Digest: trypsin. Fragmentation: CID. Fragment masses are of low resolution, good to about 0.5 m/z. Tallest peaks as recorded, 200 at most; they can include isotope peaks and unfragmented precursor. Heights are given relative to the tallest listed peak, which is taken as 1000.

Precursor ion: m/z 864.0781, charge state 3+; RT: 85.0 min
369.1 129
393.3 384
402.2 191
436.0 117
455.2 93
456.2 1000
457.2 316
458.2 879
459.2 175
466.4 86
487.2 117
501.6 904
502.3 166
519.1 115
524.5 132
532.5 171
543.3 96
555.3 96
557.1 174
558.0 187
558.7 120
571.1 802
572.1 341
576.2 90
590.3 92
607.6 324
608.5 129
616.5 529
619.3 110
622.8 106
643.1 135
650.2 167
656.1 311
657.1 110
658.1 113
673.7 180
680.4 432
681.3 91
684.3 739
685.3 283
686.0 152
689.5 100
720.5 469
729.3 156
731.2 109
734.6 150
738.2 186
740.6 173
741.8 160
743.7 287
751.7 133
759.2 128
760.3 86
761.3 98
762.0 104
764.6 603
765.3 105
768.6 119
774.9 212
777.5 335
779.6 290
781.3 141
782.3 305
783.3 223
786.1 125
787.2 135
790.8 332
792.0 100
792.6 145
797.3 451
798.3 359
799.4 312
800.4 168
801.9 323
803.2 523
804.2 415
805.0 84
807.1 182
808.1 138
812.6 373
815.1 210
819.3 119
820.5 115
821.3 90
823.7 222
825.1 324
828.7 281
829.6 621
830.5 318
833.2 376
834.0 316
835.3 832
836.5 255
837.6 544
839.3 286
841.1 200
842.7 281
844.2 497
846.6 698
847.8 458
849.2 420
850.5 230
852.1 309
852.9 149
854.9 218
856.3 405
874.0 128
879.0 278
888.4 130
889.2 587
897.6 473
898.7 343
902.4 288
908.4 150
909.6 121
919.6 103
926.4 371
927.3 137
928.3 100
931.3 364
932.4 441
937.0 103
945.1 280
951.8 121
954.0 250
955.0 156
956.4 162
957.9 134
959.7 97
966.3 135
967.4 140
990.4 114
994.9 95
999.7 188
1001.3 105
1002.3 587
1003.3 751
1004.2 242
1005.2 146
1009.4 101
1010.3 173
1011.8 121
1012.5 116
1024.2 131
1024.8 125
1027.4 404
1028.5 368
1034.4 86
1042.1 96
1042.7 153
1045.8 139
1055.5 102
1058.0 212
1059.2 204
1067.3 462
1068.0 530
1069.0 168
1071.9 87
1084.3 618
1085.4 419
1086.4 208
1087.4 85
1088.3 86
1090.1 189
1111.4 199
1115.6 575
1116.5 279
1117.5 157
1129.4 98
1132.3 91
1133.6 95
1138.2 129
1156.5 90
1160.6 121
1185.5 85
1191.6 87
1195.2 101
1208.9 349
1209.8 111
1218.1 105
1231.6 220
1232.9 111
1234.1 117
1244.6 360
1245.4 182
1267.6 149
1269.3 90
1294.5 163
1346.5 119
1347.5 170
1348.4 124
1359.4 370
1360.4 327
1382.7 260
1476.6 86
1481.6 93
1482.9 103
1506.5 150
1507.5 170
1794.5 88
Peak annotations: y3 at 369.1 | y4 at 456.2 | y5 at 571.1 | y6 at 684.3 | y7 at 797.3 | y8 at 926.4 | y9 at 1027.4 | y10 at 1084.3 | y11^2 at 616.5 | y12 at 1346.5 | y12^2 at 673.7 | y13^2 at 738.2 | b3 at 458.2 | b6 at 803.2 | b6^2 at 402.2 | b7 at 931.3 | b8 at 1002.3 | b8^2 at 501.6 | b10 at 1244.6 | b10^2 at 622.8 | b11 at 1359.4 | b11^2 at 680.4 | b12 at 1506.5 | b13^2 at 782.3 | b14^2 at 833.2 | b15^2 at 897.6 | b16^2 at 954.0 | b18^2 at 1068.0 | b19^2 at 1111.4 | b21^2 at 1208.9 | y9-H2O or y18-H2O^2 at 1009.4 | b9 or y20-H2O^2 at 1115.6 | y4 13C at 457.2 | b3 13C at 459.2 | y5 13C at 572.1 | y6 13C at 685.3 | y8 13C at 927.3 | y10 13C at 1085.4 | b10 13C at 1245.4 | b11 13C at 1360.4 | b12 13C at 1507.5
Peptide: (cam)-REDPTFQALEDFGTELIDSGHR - low; alternatively RE(cam)DPTFQALEDFGTELIDSGHR - very low; alternatively RED(cam)PTFQALEDFGTELIDSGHR - very low
The fragments leave the site open.
Observed mass: 2589.212 Da